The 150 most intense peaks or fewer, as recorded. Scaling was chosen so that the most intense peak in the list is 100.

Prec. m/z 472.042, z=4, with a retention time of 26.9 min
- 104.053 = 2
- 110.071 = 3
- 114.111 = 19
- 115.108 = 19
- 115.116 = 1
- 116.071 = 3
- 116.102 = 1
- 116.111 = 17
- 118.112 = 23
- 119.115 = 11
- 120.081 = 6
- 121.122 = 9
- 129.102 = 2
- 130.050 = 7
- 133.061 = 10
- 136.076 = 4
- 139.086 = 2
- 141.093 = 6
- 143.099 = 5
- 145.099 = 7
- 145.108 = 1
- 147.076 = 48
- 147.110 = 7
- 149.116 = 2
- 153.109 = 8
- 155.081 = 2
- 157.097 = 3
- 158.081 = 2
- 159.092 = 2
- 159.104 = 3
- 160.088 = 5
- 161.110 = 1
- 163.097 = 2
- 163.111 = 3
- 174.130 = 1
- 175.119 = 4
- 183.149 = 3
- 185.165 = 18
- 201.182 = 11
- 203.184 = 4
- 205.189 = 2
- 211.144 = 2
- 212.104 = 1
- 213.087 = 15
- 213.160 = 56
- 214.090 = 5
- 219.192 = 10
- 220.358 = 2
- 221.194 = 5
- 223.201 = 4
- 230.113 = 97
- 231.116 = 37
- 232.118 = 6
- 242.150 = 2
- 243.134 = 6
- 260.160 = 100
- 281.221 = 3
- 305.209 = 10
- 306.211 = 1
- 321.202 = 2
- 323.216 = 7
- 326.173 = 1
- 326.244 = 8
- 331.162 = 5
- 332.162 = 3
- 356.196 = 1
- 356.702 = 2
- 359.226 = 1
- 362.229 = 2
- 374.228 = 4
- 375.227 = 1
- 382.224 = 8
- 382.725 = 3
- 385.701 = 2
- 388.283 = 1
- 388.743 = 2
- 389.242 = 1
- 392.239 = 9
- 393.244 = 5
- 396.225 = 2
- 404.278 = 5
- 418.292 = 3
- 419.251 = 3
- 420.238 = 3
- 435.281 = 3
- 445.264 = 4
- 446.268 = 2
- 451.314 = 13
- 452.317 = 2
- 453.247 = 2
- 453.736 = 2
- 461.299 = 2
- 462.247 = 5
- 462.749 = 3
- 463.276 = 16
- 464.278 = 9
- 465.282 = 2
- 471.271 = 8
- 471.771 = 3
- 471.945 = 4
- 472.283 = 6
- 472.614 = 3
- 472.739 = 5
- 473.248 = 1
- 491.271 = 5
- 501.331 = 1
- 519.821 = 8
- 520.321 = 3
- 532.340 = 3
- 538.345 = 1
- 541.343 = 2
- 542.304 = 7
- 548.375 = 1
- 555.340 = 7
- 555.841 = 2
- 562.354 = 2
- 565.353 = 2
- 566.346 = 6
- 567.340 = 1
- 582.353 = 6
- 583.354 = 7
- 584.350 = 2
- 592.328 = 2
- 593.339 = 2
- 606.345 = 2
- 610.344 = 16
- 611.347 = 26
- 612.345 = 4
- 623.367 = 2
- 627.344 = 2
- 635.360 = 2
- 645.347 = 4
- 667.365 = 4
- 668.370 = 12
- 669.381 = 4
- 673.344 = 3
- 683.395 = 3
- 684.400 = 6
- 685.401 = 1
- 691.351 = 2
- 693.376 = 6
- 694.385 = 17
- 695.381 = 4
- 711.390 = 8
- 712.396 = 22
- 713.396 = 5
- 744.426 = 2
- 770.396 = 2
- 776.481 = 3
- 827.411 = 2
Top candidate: [iTRAQ8plex]-VSDK[iTRAQ8plex]APLDK[iTRAQ8plex] - 90%
PTMs: an iTRAQ 8-plex tag on the N-terminus, an iTRAQ 8-plex tag on K4 and an iTRAQ 8-plex tag on K9
Monoisotopic mass: 1884.1448 Da
Bonds covered: 6 of 8
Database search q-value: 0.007
Taxon: Penaeus vannamei
Residues the ladder does not order: S2-D3, P6-L7
Fragment annotation:
y1	451.314
y2	566.346
y4	776.481
y4 2+	388.743
b1	404.278
b3	606.345
b4 2+	519.821
b5 2+	555.340
intact tag	305.209
tag reporter	114.111
tag reporter	115.108
tag reporter	115.116
tag reporter	116.102
tag reporter	116.111
tag reporter	118.112
tag reporter	119.115
tag reporter	121.122
intact tag iso1	306.211
y4 2+ iso1	389.242
y1 iso1	452.317
b4 2+ iso1	520.321
b5 2+ iso1	555.841

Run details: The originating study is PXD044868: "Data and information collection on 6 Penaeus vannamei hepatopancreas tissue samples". Origin (species): Penaeus vannamei. Sample conditions: material: hepatopancreas; treatment: white spot syndrome virus infection; time: 12 h post infection. Digested with trypsin. The measurements were made on Q Exactive HF.